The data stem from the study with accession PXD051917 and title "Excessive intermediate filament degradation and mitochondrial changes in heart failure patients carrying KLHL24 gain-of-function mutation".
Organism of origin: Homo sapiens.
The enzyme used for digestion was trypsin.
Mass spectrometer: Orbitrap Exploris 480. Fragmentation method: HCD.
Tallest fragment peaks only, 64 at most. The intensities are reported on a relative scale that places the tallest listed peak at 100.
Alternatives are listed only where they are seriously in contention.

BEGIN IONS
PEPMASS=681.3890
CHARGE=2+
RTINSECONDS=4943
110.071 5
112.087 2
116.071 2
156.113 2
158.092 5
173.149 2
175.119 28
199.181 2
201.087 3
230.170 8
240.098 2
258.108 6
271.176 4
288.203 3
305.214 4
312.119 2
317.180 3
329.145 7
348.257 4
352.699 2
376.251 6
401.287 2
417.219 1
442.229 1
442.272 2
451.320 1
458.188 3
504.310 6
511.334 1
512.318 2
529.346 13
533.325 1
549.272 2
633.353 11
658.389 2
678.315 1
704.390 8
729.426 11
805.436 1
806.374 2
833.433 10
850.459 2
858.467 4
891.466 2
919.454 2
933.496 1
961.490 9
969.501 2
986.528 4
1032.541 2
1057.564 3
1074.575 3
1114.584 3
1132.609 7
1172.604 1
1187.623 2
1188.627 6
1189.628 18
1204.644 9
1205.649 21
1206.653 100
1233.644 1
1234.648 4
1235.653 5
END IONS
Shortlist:
#1 [TMTpro]-AQEAEQLLR, probability 99%
Monoisotopic mass: 1360.7635 Da
Error: -0.1 ppm
Species: Homo sapiens
Precursor neutral mass: 1360.763 Da
Interpreted peaks: 175.12 (y1) | 288.20 (y2) | 401.29 (y3) | 529.35 (y4) | 658.39 (y5) | 729.43 (y6) | 858.47 (y7) | 986.53 (y8) | 376.25 (b1) | 504.31 (b2) | 633.35 (b3) | 704.39 (b4) | 833.43 (b5) | 961.49 (b6) | 1074.58 (b7) | 158.09 (y1-NH3) | 271.18 (y2-NH3) | 511.33 (y4-H2O) | 512.32 (y4-NH3) | 969.50 (y8-NH3) | 348.26 (a1) | 805.44 (a5) | 933.50 (a6) | 329.15 (QEA internal) | 442.23 (AEQL internal) | 458.19 (QEAE internal) | 112.09 (R-NH3 immonium) | 305.21 (whole tag)